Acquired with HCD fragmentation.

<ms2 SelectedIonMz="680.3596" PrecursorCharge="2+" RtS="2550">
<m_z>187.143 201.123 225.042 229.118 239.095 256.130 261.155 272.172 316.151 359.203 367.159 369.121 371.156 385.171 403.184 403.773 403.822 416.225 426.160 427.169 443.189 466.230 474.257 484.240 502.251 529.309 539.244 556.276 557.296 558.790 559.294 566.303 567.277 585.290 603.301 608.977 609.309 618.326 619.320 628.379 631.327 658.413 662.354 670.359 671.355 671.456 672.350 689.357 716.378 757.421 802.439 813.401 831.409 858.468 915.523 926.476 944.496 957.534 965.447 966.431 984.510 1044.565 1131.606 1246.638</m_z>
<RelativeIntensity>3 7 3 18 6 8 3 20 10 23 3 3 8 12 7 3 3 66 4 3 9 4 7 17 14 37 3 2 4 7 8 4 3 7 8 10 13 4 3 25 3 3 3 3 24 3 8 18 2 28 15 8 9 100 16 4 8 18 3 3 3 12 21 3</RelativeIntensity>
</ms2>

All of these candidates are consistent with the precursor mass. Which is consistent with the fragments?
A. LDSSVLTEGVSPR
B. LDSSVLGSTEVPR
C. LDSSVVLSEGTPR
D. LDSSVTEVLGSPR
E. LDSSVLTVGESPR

D.

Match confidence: firm
Matched peaks:
858.47 → y8
416.23 → y4
529.31 → y5
757.42 → y7
628.38 → y6
671.36 → prec-H2O(2+)
359.20 → y3
1131.61 → y11
272.17 → y2
229.12 → b2
957.53 → y9
484.24 → b5-H2O
502.25 → b5
385.17 → b4-H2O
1044.57 → y10
316.15 → b3
831.41 → b8
813.40 → b8-H2O
603.30 → b6
944.50 → b9
201.12 → a2
474.26 → a5
585.29 → b6-H2O
403.18 → b4
566.30 → y11(2+)
557.30 → y11-H2O(2+)
926.48 → b9-H2O
1246.64 → y12